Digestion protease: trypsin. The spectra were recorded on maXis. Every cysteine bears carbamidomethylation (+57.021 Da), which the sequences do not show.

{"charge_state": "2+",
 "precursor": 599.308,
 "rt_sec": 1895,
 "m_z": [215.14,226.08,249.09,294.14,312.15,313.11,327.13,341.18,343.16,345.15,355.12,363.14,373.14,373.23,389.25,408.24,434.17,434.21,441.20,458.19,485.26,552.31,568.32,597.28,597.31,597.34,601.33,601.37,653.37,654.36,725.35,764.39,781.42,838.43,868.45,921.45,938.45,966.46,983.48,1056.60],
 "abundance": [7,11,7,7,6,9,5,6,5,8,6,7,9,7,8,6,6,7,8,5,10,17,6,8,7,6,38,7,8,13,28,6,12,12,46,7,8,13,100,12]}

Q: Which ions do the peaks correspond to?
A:
y3+	389.25
y4+	552.31
y5+	653.37
y6+	781.42
y7+	868.45
y8+	983.48
b2+	215.14
y6-NH3+	764.39
b3-H2O+	312.15

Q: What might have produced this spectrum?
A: {"TLDSQTYTLR": "99%"}